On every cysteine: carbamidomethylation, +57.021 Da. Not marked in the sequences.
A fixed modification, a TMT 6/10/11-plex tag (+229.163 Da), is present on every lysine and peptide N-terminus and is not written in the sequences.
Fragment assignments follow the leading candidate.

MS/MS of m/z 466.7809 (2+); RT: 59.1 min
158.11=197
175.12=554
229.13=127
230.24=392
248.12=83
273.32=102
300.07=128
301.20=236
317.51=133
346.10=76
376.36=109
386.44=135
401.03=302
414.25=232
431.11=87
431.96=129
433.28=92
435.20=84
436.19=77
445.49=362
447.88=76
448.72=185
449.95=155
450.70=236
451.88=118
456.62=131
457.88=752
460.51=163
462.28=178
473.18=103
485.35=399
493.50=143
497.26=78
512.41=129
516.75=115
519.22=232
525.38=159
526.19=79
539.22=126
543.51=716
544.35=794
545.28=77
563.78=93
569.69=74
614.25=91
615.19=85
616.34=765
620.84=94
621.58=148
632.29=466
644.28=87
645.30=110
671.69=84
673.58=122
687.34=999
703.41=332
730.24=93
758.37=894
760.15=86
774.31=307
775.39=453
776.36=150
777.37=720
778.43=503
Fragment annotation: 175.12 [y1 +R], 519.22 [y5], 632.29 [y6 +L], 301.20 [b1 +A], 414.25 [b2 +L], 485.35 [b3 +A], 616.34 [b4 +M], 687.34 [b5 +A], 758.37 [b6 +A], 229.13 [y2-17], 457.88 [prec-18^2]
Peptide: ALAMAAR (0.98)
Modifications: only the fixed ones
Chemical formula: C37[13C]4H74N11[15N]O10S
Theoretical neutral mass: 931.5476 Da
Mass error: -0.4 ppm
Cleavages seen: 6 of 6
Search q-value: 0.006
From protein: Uncharacterized protein (PAPYR_5148, A0ABQ8UIM6)
Organism: Paratrimastix pyriformis
Measured neutral mass: 931.547 Da
Residues the ladder does not order: none

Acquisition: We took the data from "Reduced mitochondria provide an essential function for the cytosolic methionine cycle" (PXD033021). Sample from Paratrimastix pyriformis. Sample details: material: cells; tmt channels: differential centrifugation subcellular fractions (LOPIT). Proteolysis: trypsin. MS/MS on Orbitrap Fusion, fragmentation by CID. Fragment masses are of low resolution, good to about 0.5 m/z.